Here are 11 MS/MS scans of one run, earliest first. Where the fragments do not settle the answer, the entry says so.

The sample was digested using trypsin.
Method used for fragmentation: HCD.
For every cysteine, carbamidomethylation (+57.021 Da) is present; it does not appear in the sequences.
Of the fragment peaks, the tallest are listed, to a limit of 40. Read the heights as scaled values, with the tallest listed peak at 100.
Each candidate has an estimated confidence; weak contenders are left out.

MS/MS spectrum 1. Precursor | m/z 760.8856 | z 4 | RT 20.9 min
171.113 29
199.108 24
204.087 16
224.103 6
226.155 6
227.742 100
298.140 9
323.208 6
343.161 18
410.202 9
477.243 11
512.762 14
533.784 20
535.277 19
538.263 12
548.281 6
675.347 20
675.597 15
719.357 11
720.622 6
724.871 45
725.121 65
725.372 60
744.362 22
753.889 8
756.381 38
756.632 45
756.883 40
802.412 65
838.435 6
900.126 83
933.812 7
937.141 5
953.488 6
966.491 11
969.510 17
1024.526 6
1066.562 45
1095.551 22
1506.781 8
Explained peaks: y6 (744.362), y8 +PK (969.510), y9 +P (1066.562), y9²⁺ (533.784), y13²⁺ (753.889), y14²⁺ +P (802.412), y14³⁺ (535.277), y26³⁺ (900.126), y27³⁺ +T (933.812), y28⁴⁺ +P (724.871), b4 (343.161), b16²⁺ (719.357), b3-H2O (224.103), precursor-H2O⁴⁺ (756.381), precursor-NH3⁴⁺ (756.632), internal PT-CO (171.113), internal PT (199.108), internal PK (226.155), internal PPK (323.208), internal PPSQ (410.202), internal PPSQQ (538.263), y28⁴⁺+i (725.121), y28⁴⁺+2i (725.372), precursor-NH3⁴⁺+i (756.883)
Suggested sequence: GSPTPSGTRPTAGQAAPPSQQPPKPQEQSR
Probability correct: 0.60

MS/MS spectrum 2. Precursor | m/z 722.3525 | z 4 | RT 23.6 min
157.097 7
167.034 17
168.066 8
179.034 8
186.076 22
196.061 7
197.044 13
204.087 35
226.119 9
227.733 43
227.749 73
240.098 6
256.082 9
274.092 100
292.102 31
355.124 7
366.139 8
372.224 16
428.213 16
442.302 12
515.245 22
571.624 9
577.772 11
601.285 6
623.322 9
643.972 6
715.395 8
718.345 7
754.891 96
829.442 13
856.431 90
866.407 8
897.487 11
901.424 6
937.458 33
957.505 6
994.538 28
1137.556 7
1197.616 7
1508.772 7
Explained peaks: y4 (442.302), y7 +GSE (715.395), y8 +N (829.442), y9 +Q (957.505), b17²⁺ (901.424), b17³⁺ (601.285), b18³⁺ +Q (643.972), b2-H2O (240.098), b3-H2O (355.124)
Suggested sequence: EQDAKPPHSELPASDQAQQNGSEPVVK
Probability correct: 0.60

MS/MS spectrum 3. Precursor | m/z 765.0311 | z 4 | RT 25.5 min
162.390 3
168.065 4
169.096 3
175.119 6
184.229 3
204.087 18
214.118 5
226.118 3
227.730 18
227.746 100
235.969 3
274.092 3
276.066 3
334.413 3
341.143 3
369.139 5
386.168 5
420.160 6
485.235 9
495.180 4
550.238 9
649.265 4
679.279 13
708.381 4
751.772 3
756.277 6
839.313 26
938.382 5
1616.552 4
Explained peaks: y1 +R (175.119), y4 +NTC (550.238), y5 +E (679.279), y6 +C (839.313), y6²⁺ (420.160), y7 +V (938.382), y11²⁺ (649.265), b2 +VN (214.118), b4 +DG (386.168), b5 +V (485.235), b4-NH3 (369.139)
Suggested sequence: VNDGVCDCCDGTDEYNSGTVCENTCR
Probability correct: 0.90

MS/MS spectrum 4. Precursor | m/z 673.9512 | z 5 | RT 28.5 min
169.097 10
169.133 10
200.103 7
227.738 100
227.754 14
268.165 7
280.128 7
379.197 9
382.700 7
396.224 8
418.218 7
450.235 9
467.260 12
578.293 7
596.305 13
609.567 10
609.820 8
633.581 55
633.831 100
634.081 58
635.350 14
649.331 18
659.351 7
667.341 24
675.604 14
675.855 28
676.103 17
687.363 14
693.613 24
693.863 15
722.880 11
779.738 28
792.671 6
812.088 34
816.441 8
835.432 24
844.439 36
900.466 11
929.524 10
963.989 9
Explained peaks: y7 (816.441), y8 +L (929.524), y14²⁺ (687.363), y15²⁺ +A (722.880), y21²⁺ (963.989), y25³⁺ (779.738), y26³⁺ +P (812.088), y27³⁺ +P (844.439), y29³⁺ +PA (900.466), b6 (596.305), b7 +A (667.341), b9 +PA (835.432), b3-H2O (280.128), b4-H2O (379.197), b5-H2O (450.235), b6-H2O (578.293), b7-H2O (649.331), internal AAG (200.103), internal APV (268.165), internal PVAQ (396.224), internal PVAQA (467.260)
Suggested sequence: EAPVAQAPAPPPGQKPAGDAAAGSGSGVLGRPVMEK
Probability correct: 0.90

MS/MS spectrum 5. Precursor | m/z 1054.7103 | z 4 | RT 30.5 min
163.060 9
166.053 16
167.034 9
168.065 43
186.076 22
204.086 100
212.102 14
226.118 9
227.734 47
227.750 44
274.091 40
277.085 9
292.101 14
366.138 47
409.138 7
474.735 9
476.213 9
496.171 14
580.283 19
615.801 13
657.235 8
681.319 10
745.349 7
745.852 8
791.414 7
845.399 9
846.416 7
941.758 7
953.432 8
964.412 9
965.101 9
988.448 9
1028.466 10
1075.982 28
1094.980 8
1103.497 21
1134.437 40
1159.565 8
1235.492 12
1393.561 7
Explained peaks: y1 +M(ox) (166.053), y3 +NE (409.138), y4 +S (496.171), y9 (1134.437), y10 +T (1235.492), y12 +SA (1393.561), b2 +NP (212.102), b8 (846.416), b11 +QNA (1159.565), b11²⁺ (580.283), b12²⁺ +A (615.801), b13²⁺ +M (681.319), b15²⁺ +GA (745.349), b22²⁺ (1103.497), y2-H2O (277.085), b22-NH3²⁺ (1094.980), internal TPNY (476.213), b15²⁺+i (745.852)
Suggested sequence: NPHVQQAAQNAAMGAAQGAM(ox)NQPQTQYSATPNYTYSNEM(ox)
Probability correct: 0.80
Lower-ranked matches: NPHVQQAAQNAAM(ox)GAAQGAMNQPQTQYSATPNYTYSNEM(ox), 0.10

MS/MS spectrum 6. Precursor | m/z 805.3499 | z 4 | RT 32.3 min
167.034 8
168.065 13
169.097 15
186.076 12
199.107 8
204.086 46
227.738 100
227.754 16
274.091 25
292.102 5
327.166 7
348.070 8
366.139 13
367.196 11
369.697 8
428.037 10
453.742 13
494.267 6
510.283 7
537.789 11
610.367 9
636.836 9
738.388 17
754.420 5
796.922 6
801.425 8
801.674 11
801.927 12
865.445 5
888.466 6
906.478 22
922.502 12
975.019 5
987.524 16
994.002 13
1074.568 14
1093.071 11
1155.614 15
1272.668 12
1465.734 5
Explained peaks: nothing assigned
Suggested sequence: unidentified
Several fragments fit a peptide of similar m/z: APLPPSGPAQAPAPTPAPTQVPTPAPAPASGPGPR [z=4] - b2 (169.097), y8 (738.388), y10 (906.478), b11 (987.524), y12 (1074.568), b13 (1155.614), y14 (1272.668)

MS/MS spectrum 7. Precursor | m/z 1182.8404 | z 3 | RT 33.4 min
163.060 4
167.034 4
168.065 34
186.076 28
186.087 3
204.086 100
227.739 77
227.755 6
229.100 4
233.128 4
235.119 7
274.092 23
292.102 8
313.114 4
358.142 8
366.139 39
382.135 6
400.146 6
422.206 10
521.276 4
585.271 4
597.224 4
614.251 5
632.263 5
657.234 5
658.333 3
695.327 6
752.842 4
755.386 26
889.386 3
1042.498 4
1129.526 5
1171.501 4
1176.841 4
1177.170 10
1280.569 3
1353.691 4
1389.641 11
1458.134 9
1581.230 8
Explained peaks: y4 (422.206), y5 +V (521.276), y6 +H (658.333), y7 +P (755.386), y10 +SAE (1042.498), y11 +S (1129.526), y13 +PY (1389.641), y13²⁺ (695.327), y14²⁺ +D (752.842), y17²⁺ +GTD (889.386), y27²⁺ (1458.134), b2 +QG (186.087), b7 (632.263), b4-NH3 (313.114), b5-NH3 (400.146), b7-H2O (614.251), precursor-H2O³⁺ (1176.841), precursor-NH3³⁺ (1177.170), internal PME (358.142), internal PMEVQ (585.271)
Suggested sequence: QGSGSSQPMEVQEGYGFGTDDPYSSAEPHVSGMK
Probability correct: 0.90

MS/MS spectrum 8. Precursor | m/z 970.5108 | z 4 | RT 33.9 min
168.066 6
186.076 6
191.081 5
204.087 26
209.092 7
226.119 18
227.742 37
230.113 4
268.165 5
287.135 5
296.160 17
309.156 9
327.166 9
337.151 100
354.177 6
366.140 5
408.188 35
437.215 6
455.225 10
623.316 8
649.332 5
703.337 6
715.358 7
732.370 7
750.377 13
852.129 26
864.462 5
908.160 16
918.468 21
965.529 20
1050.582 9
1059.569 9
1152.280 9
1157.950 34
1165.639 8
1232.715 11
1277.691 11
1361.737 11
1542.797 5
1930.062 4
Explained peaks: y10 (1232.715), y17 (1930.062), y17²⁺ (965.529), y19²⁺ +GL (1050.582), y23²⁺ (1277.691), y23³⁺ (852.129), y25²⁺ +PA (1361.737), y25³⁺ (908.160), y29³⁺ (1059.569), y32³⁺ +PPT (1157.950), b2 +(pyro)-QP (209.092), b3 +Q (337.151), b4 +A (408.188), b7 +PPT (703.337), b2-H2O (191.081), a3 (309.156), internal PQ (226.119), internal QT (230.113), internal GLP (268.165), internal TQG (287.135), internal PPT (296.160), internal TPQ (327.166), internal PQQ (354.177), internal TPQQ (455.225), internal PQQTPA (623.316), internal PPTPQQ (649.332)
Suggested sequence: (pyro)-QPQAPPTPQQTPAPQTQGLPTQAQATPQHQQQLLLK
Probability correct: 0.90

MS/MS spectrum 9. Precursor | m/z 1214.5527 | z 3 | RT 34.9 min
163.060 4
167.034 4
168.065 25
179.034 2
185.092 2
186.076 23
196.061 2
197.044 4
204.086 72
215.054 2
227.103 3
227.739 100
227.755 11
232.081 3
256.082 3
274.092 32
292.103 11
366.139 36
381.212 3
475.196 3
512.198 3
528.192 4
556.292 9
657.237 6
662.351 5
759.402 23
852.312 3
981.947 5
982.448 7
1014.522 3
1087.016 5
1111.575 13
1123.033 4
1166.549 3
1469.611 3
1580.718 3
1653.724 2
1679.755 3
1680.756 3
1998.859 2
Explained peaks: y3 +YAK (381.212), y6 +PPS (662.351), y7 +P (759.402), y10 +PSA (1014.522), y11 +P (1111.575), y11²⁺ (556.292), y18²⁺ (981.947), y20²⁺ +PL (1087.016), b5 (475.196), b15 (1469.611), b17 +PL (1679.755), y18²⁺+i (982.448), b17+i (1680.756)
Suggested sequence: MSNAAPSSDSSLYSAPLPEYSSCQPPSAPPPSYAK
Probability correct: 0.60

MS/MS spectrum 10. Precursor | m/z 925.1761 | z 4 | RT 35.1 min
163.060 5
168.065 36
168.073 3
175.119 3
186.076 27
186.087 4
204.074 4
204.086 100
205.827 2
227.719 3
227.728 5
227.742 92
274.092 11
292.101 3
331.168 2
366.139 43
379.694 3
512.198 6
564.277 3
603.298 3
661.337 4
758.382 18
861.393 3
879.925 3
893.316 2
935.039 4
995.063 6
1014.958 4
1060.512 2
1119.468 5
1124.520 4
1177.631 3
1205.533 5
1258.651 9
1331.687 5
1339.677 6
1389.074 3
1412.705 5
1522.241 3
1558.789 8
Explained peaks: y1 +R (175.119), y4 +PYE (564.277), y5 +P (661.337), y5²⁺ (331.168), y6 +P (758.382), y6²⁺ (379.694), y9 +NST (1060.512), y17²⁺ (879.925), b2 +GQ (186.087), b12 (1119.468), b2-H2O (168.073)
Suggested sequence: GQPGSAYDGTGQPSAAYLSMSQGAVANANSTPPPYER
Probability correct: 0.60

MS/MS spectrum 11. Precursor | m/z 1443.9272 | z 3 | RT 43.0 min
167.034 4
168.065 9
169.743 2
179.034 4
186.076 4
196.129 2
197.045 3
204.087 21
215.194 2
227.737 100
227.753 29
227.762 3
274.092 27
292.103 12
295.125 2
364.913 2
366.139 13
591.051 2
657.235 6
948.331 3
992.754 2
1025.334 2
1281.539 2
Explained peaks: nothing assigned
Suggested sequence: no peptide assigned